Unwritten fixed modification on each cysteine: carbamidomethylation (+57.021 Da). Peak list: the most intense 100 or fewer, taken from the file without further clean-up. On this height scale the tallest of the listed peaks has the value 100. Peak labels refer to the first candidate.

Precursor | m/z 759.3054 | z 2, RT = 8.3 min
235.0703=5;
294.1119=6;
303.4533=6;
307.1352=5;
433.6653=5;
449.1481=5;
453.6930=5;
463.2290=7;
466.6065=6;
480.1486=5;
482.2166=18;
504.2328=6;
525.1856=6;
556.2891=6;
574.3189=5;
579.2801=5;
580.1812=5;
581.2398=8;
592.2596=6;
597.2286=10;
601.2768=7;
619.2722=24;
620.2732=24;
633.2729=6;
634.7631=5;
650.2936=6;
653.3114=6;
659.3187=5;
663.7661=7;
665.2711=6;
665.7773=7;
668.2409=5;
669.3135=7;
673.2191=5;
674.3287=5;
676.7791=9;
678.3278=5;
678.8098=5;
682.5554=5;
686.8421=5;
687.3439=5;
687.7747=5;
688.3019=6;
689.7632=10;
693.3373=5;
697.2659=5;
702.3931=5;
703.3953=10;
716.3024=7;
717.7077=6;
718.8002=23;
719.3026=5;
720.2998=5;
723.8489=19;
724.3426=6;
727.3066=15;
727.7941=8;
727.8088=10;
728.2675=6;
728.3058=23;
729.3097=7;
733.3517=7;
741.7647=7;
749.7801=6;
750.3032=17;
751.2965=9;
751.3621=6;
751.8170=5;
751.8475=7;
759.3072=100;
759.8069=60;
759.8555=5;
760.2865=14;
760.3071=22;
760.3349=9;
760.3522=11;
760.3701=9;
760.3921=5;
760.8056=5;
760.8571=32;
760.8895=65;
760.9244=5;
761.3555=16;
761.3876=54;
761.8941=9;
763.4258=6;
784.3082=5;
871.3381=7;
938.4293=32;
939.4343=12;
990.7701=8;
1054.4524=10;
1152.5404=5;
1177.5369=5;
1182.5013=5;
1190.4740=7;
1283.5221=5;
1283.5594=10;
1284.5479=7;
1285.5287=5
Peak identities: 235.0703: b2 | 482.2166: y4 | 580.1812: b5 | 601.2768: y5-H2O | 619.2722: y5 | 633.2729: y11-H2O++ | 727.3066: p-CH4SO++ | 727.8088: p-CH4SO++ isotope | 750.3032: p-H2O++ | 759.3072: p++ | 759.8069: p++ isotope | 760.3071: p++ 2nd isotope | 938.4293: y8 | 939.4343: y8 isotope | 1182.5013: y10 | 1283.5594: y11
Leading candidate: SM[Oxidation]TEDGYVHYGDK
Conf.: confident
Theoretical neutral mass: 1516.6140 Da | Error: -11.7 ppm | Explained intensity: 32% | Bonds covered: 5 of 12 | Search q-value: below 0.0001 | Measured neutral mass: 1516.596 Da | Cleavage: one end was not made by the enzyme | Stretches of unproven order: S1-M2, E4-D5, G6-V8, Y10-K13

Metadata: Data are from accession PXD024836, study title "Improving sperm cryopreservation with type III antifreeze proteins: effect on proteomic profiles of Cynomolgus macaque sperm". Sample details: organism: Macaca fascicularis; material: sperm. Proteolytic enzyme: trypsin. Which instrument? timsTOF Pro.